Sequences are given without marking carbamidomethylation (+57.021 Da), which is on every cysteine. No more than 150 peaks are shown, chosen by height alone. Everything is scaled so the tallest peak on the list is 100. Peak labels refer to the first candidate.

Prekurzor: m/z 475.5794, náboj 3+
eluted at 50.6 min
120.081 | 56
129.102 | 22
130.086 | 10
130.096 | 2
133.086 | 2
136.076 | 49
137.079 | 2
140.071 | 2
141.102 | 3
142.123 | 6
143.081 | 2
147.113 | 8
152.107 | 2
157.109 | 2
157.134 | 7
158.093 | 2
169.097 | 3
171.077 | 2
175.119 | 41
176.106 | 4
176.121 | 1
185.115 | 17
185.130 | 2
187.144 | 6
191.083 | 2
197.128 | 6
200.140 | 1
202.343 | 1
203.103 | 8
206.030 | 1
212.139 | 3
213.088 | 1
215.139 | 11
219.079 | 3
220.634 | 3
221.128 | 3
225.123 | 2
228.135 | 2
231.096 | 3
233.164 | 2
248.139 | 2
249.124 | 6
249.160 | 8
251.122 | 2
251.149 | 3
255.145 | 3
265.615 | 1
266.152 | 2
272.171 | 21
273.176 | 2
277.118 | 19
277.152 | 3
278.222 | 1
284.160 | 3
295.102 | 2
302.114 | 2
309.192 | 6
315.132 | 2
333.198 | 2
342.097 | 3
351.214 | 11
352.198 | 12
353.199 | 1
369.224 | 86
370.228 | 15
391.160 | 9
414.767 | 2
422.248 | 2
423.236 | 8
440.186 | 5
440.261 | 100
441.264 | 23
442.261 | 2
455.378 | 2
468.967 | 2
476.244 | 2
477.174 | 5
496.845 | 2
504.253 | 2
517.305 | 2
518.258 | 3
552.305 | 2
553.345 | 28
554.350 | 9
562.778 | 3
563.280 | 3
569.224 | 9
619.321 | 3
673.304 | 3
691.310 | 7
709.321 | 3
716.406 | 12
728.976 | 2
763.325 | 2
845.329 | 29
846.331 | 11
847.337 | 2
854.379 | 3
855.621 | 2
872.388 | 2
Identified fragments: 120.081 [Imm-F]; 136.076 [Imm-Y]; 137.079 [Imm-Y iso1]; 141.102 [int AP-CO]; 157.109 [y1-H2O]; 157.134 [int LA-CO]; 158.093 [y1-NH3]; 169.097 [int AP]; 175.119 [y1]; 176.121 [y1 iso1]; 185.115 [y3++]; 185.130 [int LA]; 187.144 [a2]; 191.083 [int SM-CO]; 197.128 [b2-H2O]; 215.139 [b2]; 219.079 [int SM]; 220.634 [y4++]; 249.124 [int FE-CO]; 249.160 [int YL-CO]; 255.145 [y2-NH3]; 266.152 [int APP]; 272.171 [y2]; 273.176 [y2 iso1]; 277.118 [int FE]; 277.152 [int YL]; 284.160 [b3-H2O]; 351.214 [y3-H2O]; 352.198 [y3-NH3]; 353.199 [y3-NH3 iso1]; 369.224 [y3]; 370.228 [y3 iso1]; 422.248 [y4-H2O]; 440.261 [y4]; 441.264 [y4 iso1]; 553.345 [y5]; 554.350 [y5 iso1]; 691.310 [b6-H2O]; 709.321 [b6]; 716.406 [y6]; 854.379 [b7-H2O]; 872.388 [b7]
Call: LTSMFEYLAPPR
Posterior probability: 99%
Modified residues: none
Formula: C66H101N15O18S
Theoretical neutral mass: 1423.7170 Da
Mass error: -0.4 ppm
Explained intensity: 72%
Protein match: Cyclin-dependent kinase 9 (CDK9, P50750)
Organism: Homo sapiens
Observed mass: 1423.716 Da
Order taken from the database: L1-T2, S3-E6

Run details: This sample is of Homo sapiens origin. Fragment ions were generated by HCD.